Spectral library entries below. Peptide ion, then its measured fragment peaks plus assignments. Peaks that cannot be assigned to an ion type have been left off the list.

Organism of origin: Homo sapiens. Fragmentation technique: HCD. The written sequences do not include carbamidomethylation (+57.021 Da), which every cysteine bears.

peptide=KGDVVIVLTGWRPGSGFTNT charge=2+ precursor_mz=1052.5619
272.123 <17.1%> int GDV
301.150 <30.8%> b3+
371.192 <19.8%> int GDVV
382.207 <17.3%> b4-H2O+
400.218 <29.8%> b4+
471.290 <21.9%> a5+
499.287 <56.3%> b5+
612.370 <75.5%> b6+
683.442 <17.2%> a7+
711.439 <62.6%> b7+
780.352 <59.9%> y8+
824.526 <38.9%> b8+
925.573 <30.8%> b9+
936.452 <34.1%> y9+
1043.551 <17.1%> precursor-H2O++
1179.549 <86.6%> y11+
1280.595 <81.1%> y12+
1324.770 <35.3%> b12+
1393.681 <100.0%> y13+
1492.750 <72.1%> y14+
1605.836 <55.7%> y15+
1704.914 <18.5%> y16+
Probability correct: 0.99

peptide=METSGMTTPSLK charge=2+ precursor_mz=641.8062
104.053 <51.6%> Imm-M
129.102 <38.0%> y1-H2O+
130.086 <25.2%> y1-NH3+
147.113 <58.1%> y1+
233.095 <99.3%> a2+
261.091 <95.6%> b2+
362.138 <21.3%> b3+
444.282 <94.0%> y4+
488.177 <13.8%> b5-H2O+
545.327 <16.3%> y5+
632.800 <14.7%> precursor-H2O++
646.380 <37.1%> y6+
777.412 <18.5%> y7+
834.438 <62.8%> y8+
921.472 <62.0%> y9+
1022.520 <100.0%> y10+
Probability correct: 0.99

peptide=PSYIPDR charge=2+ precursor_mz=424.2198
136.076 <14.2%> Imm-Y
157.098 <26.9%> a2+
158.092 <1.9%> y1-NH3+
167.082 <7.4%> b2-H2O+
175.120 <31.4%> y1+
185.093 <21.4%> b2+
213.087 <2.1%> int PD
223.108 <2.5%> int SY-CO
251.103 <2.8%> int SY
273.120 <1.0%> y2-NH3+
330.146 <15.0%> b3-H2O+
348.156 <15.1%> b3+
370.173 <17.7%> y3-NH3+
387.200 <47.3%> y3+
433.246 <5.2%> a4+
461.240 <2.2%> b4+
483.262 <1.0%> y4-NH3+
500.284 <19.0%> y4+
663.348 <54.0%> y5+
732.371 <6.0%> y6-H2O+
750.380 <100.0%> y6+
Probability correct: 0.99